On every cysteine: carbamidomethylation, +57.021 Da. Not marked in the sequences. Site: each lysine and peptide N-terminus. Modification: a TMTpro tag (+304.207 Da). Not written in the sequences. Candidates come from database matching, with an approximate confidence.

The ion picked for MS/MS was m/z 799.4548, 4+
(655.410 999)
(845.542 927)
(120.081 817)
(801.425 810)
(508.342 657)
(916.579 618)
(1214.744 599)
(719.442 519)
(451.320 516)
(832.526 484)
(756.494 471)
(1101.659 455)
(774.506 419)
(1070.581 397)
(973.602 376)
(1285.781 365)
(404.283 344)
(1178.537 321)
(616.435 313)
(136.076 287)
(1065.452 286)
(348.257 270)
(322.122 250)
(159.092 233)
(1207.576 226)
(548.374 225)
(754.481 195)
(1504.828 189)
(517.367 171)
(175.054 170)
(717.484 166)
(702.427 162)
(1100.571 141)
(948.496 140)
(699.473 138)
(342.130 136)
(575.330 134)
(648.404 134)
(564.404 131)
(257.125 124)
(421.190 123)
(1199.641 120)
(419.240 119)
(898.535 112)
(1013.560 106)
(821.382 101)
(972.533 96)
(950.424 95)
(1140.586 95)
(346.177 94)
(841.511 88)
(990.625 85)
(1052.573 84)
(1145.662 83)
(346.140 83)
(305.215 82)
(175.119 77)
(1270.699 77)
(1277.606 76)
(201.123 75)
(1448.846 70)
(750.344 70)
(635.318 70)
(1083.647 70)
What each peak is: 451.32 y1+, 508.34 y2+, 655.41 y3+, 754.48 y4+, 841.51 y5+, 898.54 y6+, 1013.56 y7+, 1070.58 y8+, 1270.70 y10+, 404.28 b1+, 517.37 b2+, 616.44 b3+, 717.48 b4+, 774.51 b5+, 845.54 b6+, 916.58 b7+, 973.60 b8+, 1101.66 b9+, 1214.74 b10+, 1285.78 b11+, 1448.85 b12+, 1052.57 y8-H2O+, 699.47 b4-H2O+, 756.49 b5-H2O+, 1083.65 b9-H2O+, 201.12 VT internal, 257.13 AGQ internal, 120.08 F immonium, 136.08 Y immonium, 305.22 intact tag
Possible identities:
#1 VLVTGAAGQIAYSLLYSIGN(+0.98)GSVFGK (high)
Calculated mass: 3193.7884 Da
Mass error: +0.5 ppm
Matched intensity: 61%
Cleavages seen: 21 of 25
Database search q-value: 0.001
Taxon: Rattus norvegicus
Precursor neutral mass: 3193.790 Da

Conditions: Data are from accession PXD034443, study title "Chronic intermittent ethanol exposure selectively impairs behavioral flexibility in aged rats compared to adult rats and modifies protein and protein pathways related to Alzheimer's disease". Species: Rattus norvegicus. The sample: material: hippocampus; time: aged (70 weeks old at start); tmt mix: ethanol gavage and water gavage rats; fraction: 8. The peptides come from proteins digested with trypsin. Acquisition was done on Q Exactive HF.